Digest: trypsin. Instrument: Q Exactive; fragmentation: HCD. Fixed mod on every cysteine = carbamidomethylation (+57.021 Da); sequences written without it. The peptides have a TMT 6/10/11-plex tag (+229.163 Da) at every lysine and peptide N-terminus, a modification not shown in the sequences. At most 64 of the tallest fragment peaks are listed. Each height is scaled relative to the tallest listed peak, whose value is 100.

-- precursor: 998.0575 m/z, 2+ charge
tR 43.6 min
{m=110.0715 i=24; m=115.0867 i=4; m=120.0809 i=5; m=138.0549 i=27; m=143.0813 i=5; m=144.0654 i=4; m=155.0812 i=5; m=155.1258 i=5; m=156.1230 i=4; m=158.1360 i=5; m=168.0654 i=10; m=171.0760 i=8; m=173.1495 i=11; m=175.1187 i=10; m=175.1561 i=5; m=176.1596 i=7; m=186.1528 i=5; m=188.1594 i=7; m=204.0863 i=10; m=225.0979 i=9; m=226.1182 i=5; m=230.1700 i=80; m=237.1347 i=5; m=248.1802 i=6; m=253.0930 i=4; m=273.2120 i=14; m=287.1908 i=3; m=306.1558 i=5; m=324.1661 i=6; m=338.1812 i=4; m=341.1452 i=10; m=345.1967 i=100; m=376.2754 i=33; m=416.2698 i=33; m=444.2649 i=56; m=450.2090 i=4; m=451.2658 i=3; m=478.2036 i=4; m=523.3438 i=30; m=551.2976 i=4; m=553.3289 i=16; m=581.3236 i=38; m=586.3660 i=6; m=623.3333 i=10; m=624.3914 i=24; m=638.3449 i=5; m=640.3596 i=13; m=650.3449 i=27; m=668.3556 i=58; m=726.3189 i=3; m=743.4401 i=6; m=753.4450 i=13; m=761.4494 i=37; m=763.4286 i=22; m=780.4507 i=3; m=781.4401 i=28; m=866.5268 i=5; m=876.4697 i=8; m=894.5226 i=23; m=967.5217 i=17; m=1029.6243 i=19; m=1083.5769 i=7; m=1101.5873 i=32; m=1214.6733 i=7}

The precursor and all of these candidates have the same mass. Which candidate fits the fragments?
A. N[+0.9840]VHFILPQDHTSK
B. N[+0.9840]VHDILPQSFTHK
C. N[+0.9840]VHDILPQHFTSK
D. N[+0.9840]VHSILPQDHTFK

Answer: D, N[+0.9840]VHSILPQDHTFK.

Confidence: almost certain
Peak labels: 110.0715: Imm-H | 120.0809: Imm-F | 225.0979: int. HS | 226.1182: int. PQ | 230.1700: intact tag | 237.1347: int. VH | 253.0930: int. DH | 306.1558: int. VHS-H2O | 324.1661: int. VHS | 338.1812: int. HSI | 341.1452: int. PQD | 345.1967: b1+ | 376.2754: y1+ | 416.2698: a2+ | 444.2649: b2+ | 451.2658: int. HSIL | 478.2036: int. PQDH | 523.3438: y2+ | 551.2976: y7++ | 553.3289: a3+ | 581.3236: b3+ | 624.3914: y3+ | 640.3596: a4+ | 650.3449: b4-H2O+ | 668.3556: b4+ | 726.3189: int. PQDHTF | 743.4401: y4-H2O+ | 753.4450: a5+ | 761.4494: y4+ | 763.4286: b5-H2O+ | 781.4401: b5+ | 866.5268: a6+ | 876.4697: y5+ | 894.5226: b6+ | 1083.5769: y7-H2O+ | 1101.5873: y7+ | 1214.6733: y8+